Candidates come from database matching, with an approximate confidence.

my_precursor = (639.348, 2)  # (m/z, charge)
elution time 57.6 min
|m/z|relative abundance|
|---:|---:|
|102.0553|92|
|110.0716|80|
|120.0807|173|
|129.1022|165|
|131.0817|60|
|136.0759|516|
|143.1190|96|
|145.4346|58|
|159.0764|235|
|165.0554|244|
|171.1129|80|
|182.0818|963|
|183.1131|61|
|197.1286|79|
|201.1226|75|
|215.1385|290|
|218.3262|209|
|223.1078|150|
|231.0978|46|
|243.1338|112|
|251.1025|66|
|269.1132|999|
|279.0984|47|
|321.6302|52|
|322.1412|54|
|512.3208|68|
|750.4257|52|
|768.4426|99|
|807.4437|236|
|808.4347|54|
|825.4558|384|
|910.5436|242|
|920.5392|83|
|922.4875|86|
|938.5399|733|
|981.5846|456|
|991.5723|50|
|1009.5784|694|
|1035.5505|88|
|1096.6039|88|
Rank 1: EIIRQQGLASY (very strong, 99%)
Modifications: none
Monoisotopic mass: 1276.6776 Da
Measured neutral mass: 1276.681 Da
Residues whose order the peaks leave open: E1-I2
What each peak is: [(182.08, "y1"), (269.11, "y2"), (922.49, "y8"), (1035.55, "y9"), (243.13, "b2"), (512.32, "b4"), (768.44, "b6"), (825.46, "b7"), (938.54, "b8"), (1009.58, "b9"), (1096.60, "b10"), (251.10, "y2-H2O"), (322.14, "y3-H2O"), (750.43, "b6-H2O"), (807.44, "b7-H2O"), (808.43, "b7-NH3"), (920.54, "b8-H2O"), (991.57, "b9-H2O"), (102.06, "a1"), (215.14, "a2"), (910.54, "a8"), (981.58, "a9"), (131.08, "internal AS-CO"), (143.12, "internal GL-CO"), (159.08, "internal AS"), (171.11, "internal GL"), (136.08, "imm. Y")]

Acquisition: The sample was obtained from Homo sapiens. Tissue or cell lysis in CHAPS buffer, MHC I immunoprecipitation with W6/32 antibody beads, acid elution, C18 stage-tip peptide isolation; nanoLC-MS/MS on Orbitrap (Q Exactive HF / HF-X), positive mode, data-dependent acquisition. Experimental condition: extract: MHC class I immunoprecipitated peptides. No protease was used to prepare these peptides.